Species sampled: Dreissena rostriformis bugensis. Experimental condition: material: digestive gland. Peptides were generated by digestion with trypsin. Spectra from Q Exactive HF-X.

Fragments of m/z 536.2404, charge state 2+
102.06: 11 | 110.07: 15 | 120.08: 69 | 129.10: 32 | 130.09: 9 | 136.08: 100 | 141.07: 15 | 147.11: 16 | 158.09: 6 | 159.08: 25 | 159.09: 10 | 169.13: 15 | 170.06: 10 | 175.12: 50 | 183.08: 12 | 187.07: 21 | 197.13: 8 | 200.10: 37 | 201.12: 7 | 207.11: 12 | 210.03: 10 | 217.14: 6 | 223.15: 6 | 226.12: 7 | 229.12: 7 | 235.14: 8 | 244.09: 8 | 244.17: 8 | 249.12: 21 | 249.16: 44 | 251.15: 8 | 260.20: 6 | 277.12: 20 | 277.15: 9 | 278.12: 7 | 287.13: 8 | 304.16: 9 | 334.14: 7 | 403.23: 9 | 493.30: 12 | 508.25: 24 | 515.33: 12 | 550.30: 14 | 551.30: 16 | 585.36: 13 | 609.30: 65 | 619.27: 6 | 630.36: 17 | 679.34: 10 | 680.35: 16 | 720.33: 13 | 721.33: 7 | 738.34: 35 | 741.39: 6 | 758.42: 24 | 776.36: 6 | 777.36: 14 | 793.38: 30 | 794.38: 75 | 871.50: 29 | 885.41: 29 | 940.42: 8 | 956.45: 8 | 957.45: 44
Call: GEFETGFER, 0.99
Chemical formula: C47H66N12O17
Mass error: -0.6 ppm
Intensity explained: 30%
Backbone bonds with an ion: 6 of 8
Fragment matches: 102.06 -> imm(E); 120.08 -> imm(F); 158.09 -> y1-NH3; 159.08 -> a2; 175.12 -> y1; 187.07 -> b2; 287.13 -> y2-NH3; 304.16 -> y2; 334.14 -> b3; 508.25 -> y4; 609.30 -> y5; 720.33 -> y6-H2O; 738.34 -> y6; 885.41 -> y7